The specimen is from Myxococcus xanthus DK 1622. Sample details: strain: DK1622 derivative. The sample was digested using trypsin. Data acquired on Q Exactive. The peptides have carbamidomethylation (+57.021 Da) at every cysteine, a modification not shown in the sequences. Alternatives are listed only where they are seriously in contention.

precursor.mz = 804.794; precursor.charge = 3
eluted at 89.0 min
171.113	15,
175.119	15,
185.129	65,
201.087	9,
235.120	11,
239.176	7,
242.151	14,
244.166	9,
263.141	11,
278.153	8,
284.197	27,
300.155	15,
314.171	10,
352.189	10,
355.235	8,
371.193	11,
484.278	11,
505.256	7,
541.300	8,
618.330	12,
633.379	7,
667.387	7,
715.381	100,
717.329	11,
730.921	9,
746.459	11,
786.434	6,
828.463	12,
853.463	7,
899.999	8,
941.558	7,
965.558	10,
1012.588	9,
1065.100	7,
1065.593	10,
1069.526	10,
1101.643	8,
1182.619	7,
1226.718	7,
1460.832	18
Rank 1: AIVAELQVQPHTLALLPPGSVMK
P(correct): 99%
Modified residues: none
Molecular formula: C110H186N28O30S
Monoisotopic mass: 2411.3610 Da
Explained intensity: 74%
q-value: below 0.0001
Taxon: Myxococcus xanthus
Interpreted peaks: y_2 (278.15) | y_6 (618.33) | y_7 (715.38) | y_8 (828.46) | y_9 (941.56) | y_10 (1012.59) | y_12 (1226.72) | y_14 (1460.83) | y_14++ (730.92) | y_20++ (1065.10) | b_2 (185.13) | b_3 (284.20) | b_4 (355.24) | b_5 (484.28) | y_15-NH3++ (786.43) | y_17-NH3++ (900.00) | int. VA (171.11) | int. AE (201.09) | int. PH (235.12) | int. LQ (242.15) | int. VAE (300.16) | int. AEL (314.17) | int. ELQ (371.19) | y_20++ M+1 (1065.59)